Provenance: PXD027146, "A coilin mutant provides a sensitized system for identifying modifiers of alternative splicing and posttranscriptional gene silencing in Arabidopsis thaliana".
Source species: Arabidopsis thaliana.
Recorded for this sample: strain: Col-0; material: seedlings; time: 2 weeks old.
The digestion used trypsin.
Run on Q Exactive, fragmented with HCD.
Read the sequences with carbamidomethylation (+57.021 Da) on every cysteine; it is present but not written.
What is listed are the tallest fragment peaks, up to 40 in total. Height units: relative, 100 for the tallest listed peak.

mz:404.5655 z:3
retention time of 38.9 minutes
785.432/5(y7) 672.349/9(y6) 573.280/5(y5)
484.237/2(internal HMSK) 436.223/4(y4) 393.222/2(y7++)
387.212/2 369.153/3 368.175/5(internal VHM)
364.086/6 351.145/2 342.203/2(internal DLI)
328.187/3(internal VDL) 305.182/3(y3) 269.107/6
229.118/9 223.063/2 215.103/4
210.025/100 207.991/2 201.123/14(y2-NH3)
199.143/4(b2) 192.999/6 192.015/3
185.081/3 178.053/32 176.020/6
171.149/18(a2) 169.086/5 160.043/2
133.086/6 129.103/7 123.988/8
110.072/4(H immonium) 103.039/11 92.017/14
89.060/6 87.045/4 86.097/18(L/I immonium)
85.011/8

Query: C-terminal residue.
Alanine (A)

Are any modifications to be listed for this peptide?
Negative.

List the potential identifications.
VVDLIVHMSKA
P(correct): 0.99

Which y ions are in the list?
y3, y4, y5, y6 and y7.

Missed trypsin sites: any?
Missed cleavages: 1; C-terminal to K10.

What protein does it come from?
Glyceraldehyde-3-phosphate dehydrogenase GAPC2, cytosolic (GAPC2, Q9FX54), residues 328 to 338; the same sequence is also encoded elsewhere (other genes: 6).

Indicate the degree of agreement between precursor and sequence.
Compared with the calculated m/z (404.5654), the error amounts to +0.2 ppm.